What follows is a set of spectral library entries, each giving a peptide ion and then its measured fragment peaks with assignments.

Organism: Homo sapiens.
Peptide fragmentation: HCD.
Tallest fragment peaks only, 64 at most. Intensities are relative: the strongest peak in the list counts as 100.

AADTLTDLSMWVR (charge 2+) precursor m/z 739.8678
115.087 ... 6 <a2>
143.082 ... 11 <b2>
169.133 ... 2
175.119 ... 16 <y1>
183.149 ... 2
185.129 ... 2
187.144 ... 6 <TL-CO internal>
189.087 ... 2 <DT-CO internal>
197.129 ... 4 <TL-H2O internal>
199.072 ... 3 <DT-H2O internal>
211.144 ... 4
215.139 ... 7 <TL internal>
217.082 ... 12 <DT internal>
251.139 ... 2
258.108 ... 14 <b3>
268.165 ... 4
270.108 ... 6 <ADT-H2O internal>
274.187 ... 14 <y2>
284.160 ... 2
286.175 ... 3
288.119 ... 5 <ADT internal>
312.156 ... 9 <DTL-H2O internal>
314.134 ... 2
326.171 ... 3
330.166 ... 4 <DTL internal>
341.146 ... 13 <b4-H2O>
359.156 ... 22 <b4>
383.191 ... 7
401.204 ... 6 <ADTL internal>
409.208 ... 7
410.206 ... 2
413.203 ... 2
424.182 ... 2
426.235 ... 9
427.219 ... 6
431.214 ... 2 <DTLT internal>
436.218 ... 2
444.245 ... 11 <a5>
454.230 ... 21 <b5-H2O>
460.267 ... 23 <y3>
472.240 ... 22 <b5>
537.266 ... 3
555.278 ... 6 <b6-H2O>
573.288 ... 5 <b6>
591.307 ... 23 <y4>
652.292 ... 2
660.328 ... 2 <y5-H2O>
670.307 ... 3 <b7-H2O>
678.339 ... 50 <y5>
688.318 ... 4 <b7>
730.866 ... 3 <parent-H2O^2+>
731.362 ... 4 <parent-NH3^2+>
783.389 ... 5 <b8-H2O>
791.423 ... 29 <y6>
801.398 ... 4 <b8>
870.419 ... 3 <b9-H2O>
888.437 ... 3 <b9>
906.450 ... 41 <y7>
989.487 ... 2 <y8-H2O>
1007.497 ... 100 <y8>
1102.574 ... 3 <y9-H2O>
1120.580 ... 17 <y9>
1221.632 ... 5 <y10>
1336.661 ... 4 <y11>
Match confidence: 0.99

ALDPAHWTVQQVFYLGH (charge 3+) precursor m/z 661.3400
110.072 ... 64 <imm. H>
110.985 ... 6
120.081 ... 8 <imm. F>
129.067 ... 6
131.805 ... 6
143.989 ... 7
156.078 ... 89 <y1>
157.134 ... 100 <a2>
160.226 ... 6
185.129 ... 37 <b2>
195.088 ... 11 <y2-H2O>
204.889 ... 8
212.120 ... 8
213.099 ... 94 <y2>
228.135 ... 8 <VQ internal>
229.119 ... 12 <LD internal>
249.164 ... 9
279.912 ... 9
283.146 ... 12
294.954 ... 9
300.156 ... 23 <b3>
306.158 ... 12 <PAH internal>
326.184 ... 47 <y3>
484.841 ... 11
489.244 ... 18 <y4>
568.974 ... 36
579.262 ... 12
586.991 ... 18
593.286 ... 18 <PAHWT internal>
636.318 ... 51 <y5>
674.354 ... 13
735.381 ... 21 <y6>
845.443 ... 16
874.419 ... 14 <b8-H2O>
1745.482 ... 13
Match confidence: 0.99

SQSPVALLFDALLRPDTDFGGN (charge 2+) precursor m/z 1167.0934
169.133 ... 24 <PV-CO internal>
185.092 ... 9 <SP internal>
197.128 ... 23 <PV internal>
199.071 ... 9 <b2-NH3>
216.098 ... 53 <b2>
266.150 ... 10 <SPV-H2O internal>
268.165 ... 46 <PVA internal>
284.160 ... 24 <SPV internal>
303.130 ... 38 <b3>
337.187 ... 9
353.255 ... 15
355.198 ... 32 <SPVA internal>
381.250 ... 35 <PVAL internal>
394.170 ... 14 <y4>
429.162 ... 15 <PDTD internal>
440.288 ... 9
450.271 ... 10
468.284 ... 35
481.242 ... 10 <b5-H2O>
494.334 ... 20 <PVALL internal>
499.252 ... 15 <b5>
552.277 ... 32 <b6-H2O>
553.273 ... 12
563.357 ... 8
570.288 ... 28 <b6>
576.229 ... 13 <PDTDF internal>
581.366 ... 21
665.360 ... 29 <b7-H2O>
683.373 ... 35 <b7>
756.427 ... 8 <b14^2+>
778.445 ... 16 <b8-H2O>
796.457 ... 25 <b8>
805.303 ... 19 <y8-NH3>
822.326 ... 100 <y8>
961.401 ... 18 <y9-NH3>
978.427 ... 80 <y9>
1016.527 ... 8
1074.490 ... 9 <y10-NH3>
1091.510 ... 51 <y10>
1144.566 ... 11
1204.594 ... 31 <y11>
1209.737 ... 18
1258.620 ... 18
1275.633 ... 49 <y12>
1296.768 ... 9
1297.776 ... 9
1373.643 ... 12 <y13-NH3>
1374.630 ... 10
1390.661 ... 52 <y13>
1511.857 ... 60 <b14>
1512.861 ... 66 <b14 13C>
1520.708 ... 22 <y14-NH3>
1537.728 ... 98 <y14>
1633.795 ... 20 <y15-NH3>
1650.818 ... 69 <y15>
1651.813 ... 86 <y15 13C>
1747.877 ... 9
1763.898 ... 32 <y16>
1764.895 ... 43 <y16 13C>
1834.936 ... 20 <y17>
1835.938 ... 33 <y17 13C>
2031.064 ... 9 <y19>
2032.052 ... 13 <y19 13C>
2033.025 ... 10
Match confidence: 0.99

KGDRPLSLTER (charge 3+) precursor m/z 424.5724
112.087 ... 1 <imm. R-NH3>
129.102 ... 6
158.092 ... 2 <y1-NH3>
173.128 ... 1
175.118 ... 9 <y1>
183.148 ... 1
220.616 ... 2 <b4-NH3^2+>
304.160 ... 2 <y2>
311.686 ... 3
325.684 ... 1 <b6-NH3^2+>
329.156 ... 5 <GDR internal>
369.199 ... 2 <b7-NH3^2+>
405.208 ... 7 <y3>
408.234 ... 1 <y7^2+>
412.894 ... 1
413.223 ... 2
418.570 ... 1 <parent-H2O^3+>
418.897 ... 46 <parent-NH3^3+>
440.224 ... 1 <b4-NH3>
467.261 ... 1
477.278 ... 1 <y8-H2O^2+>
477.772 ... 2 <y8-NH3^2+>
486.284 ... 13 <y8^2+>
511.294 ... 1
518.293 ... 4 <y4>
532.795 ... 1
543.797 ... 7 <y9^2+>
550.797 ... 1
563.301 ... 3 <y10-H2O^2+>
572.308 ... 100 <y10^2+>
577.300 ... 4
586.305 ... 4
605.324 ... 8 <y5>
626.322 ... 1
718.404 ... 2 <y6>
719.382 ... 2
737.396 ... 2 <b7-NH3>
739.407 ... 1
815.460 ... 10 <y7>
941.504 ... 1
969.501 ... 2
Match confidence: 0.99

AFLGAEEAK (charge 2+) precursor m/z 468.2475
120.082 ... 70 <imm. F>
125.020 ... 1
129.067 ... 1 <GA internal>
129.103 ... 7 <y1-H2O>
130.087 ... 2 <y1-NH3>
145.239 ... 1
147.113 ... 3 <y1>
171.113 ... 3 <LG internal>
189.088 ... 3
191.119 ... 95 <a2>
200.733 ... 1
201.088 ... 3 <AE internal>
217.082 ... 2
218.150 ... 19 <y2>
219.114 ... 55 <b2>
222.048 ... 1
233.166 ... 10 <FL-CO internal>
242.151 ... 3 <LGA internal>
247.439 ... 2
258.110 ... 4 <GAE internal>
259.093 ... 2 <EE internal>
261.162 ... 2 <FL internal>
328.904 ... 2
329.183 ... 9 <y3-H2O>
330.131 ... 7 <AEE internal>
343.034 ... 2
347.195 ... 8 <y3>
359.194 ... 4 <y7^2+>
387.152 ... 8 <GAEE internal>
430.197 ... 3
454.984 ... 3
458.186 ... 8
476.237 ... 3 <y4>
482.760 ... 2
500.236 ... 3
547.276 ... 10 <y5>
571.275 ... 3
604.295 ... 100 <y6>
717.380 ... 87 <y7>
728.378 ... 2
825.334 ... 2
Match confidence: 0.99

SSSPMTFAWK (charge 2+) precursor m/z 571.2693
110.072 ... 13
120.081 ... 23 <imm. F>
129.066 ... 12
129.102 ... 32 <y1-H2O>
130.086 ... 17 <y1-NH3>
136.075 ... 40
147.076 ... 21 <a2>
147.112 ... 22 <y1>
153.102 ... 8
157.061 ... 35 <b2-H2O>
157.097 ... 13 <SP-CO internal>
159.091 ... 20 <imm. W>
169.133 ... 7
173.128 ... 7
175.071 ... 20 <b2>
175.119 ... 17
185.092 ... 14 <SP internal>
185.165 ... 11
187.071 ... 7
187.144 ... 8
199.071 ... 8
199.107 ... 9
199.180 ... 7
201.087 ... 10
201.105 ... 15 <PM-CO internal>
216.098 ... 7
217.136 ... 8
227.102 ... 7
229.100 ... 10 <PM internal>
244.092 ... 38 <b3-H2O>
298.121 ... 16
314.170 ... 8
320.160 ... 8 <TFA internal>
330.147 ... 7 <PMT internal>
333.191 ... 29 <y2>
379.206 ... 10
404.229 ... 16 <y3>
431.716 ... 12 <y7-H2O^2+>
440.722 ... 100 <y7^2+>
450.244 ... 9
454.970 ... 7
466.233 ... 9
475.233 ... 30 <y8-H2O^2+>
484.241 ... 16 <y8^2+>
548.253 ... 12 <PMTFA internal>
551.296 ... 31 <y4>
590.302 ... 8
594.292 ... 18
608.316 ... 10
617.272 ... 7
618.384 ... 18
633.854 ... 10
634.330 ... 10 <y5-H2O>
652.343 ... 62 <y5>
706.333 ... 8
717.453 ... 24
734.331 ... 10 <PMTFAW internal>
753.365 ... 7
771.385 ... 8
783.385 ... 44 <y6>
830.533 ... 13
880.438 ... 90 <y7>
900.519 ... 14
967.468 ... 25 <y8>
Match confidence: 0.99